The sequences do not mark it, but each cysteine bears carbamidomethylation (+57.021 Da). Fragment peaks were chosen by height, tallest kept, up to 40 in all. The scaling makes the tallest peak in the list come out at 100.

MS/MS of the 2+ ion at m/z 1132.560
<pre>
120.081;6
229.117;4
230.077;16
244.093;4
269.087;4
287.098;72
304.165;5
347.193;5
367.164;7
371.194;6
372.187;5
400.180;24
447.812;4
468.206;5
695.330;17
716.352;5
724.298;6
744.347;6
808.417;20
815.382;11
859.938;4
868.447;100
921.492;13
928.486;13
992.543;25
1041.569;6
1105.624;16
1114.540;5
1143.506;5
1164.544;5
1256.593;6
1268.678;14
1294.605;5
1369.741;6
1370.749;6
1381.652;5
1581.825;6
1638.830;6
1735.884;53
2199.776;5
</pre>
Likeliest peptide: [Carbamyl]-DAGIEPGPDTYLALLNAYAEK
Match probability: 0.99
Source protein: Leucine-rich PPR motif-containing protein, mitochondrial (LRPPRC, P42704); Protein positions: 260-280; Organism: Homo sapiens
Peak assignments:
347.19	y3 +AEK
695.33	y6 +NAY
808.42	y7 +L
921.49	y8 +L
992.54	y9 +A
1105.62	y10 +L
1268.68	y11 +Y
1369.74	y12 +T
1581.83	y14 +PD
1638.83	y15 +G
1735.88	y16 +P
868.45	y16²⁺
230.08	b2 +[Carbamyl]-DA
287.10	b3 +G
400.18	b4 +I
859.94	y16-NH3²⁺
269.09	b3-H2O
372.19	a4
371.19	int. AGIE
468.21	int. PGPDT
1370.75	y12 M+1

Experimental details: The specimen is from Homo sapiens. Recorded for this sample: run type: fraction series; strain: HEK293; material: cells; fraction: 02. The peptides come from proteins digested with trypsin. Ion dissociation was performed by HCD.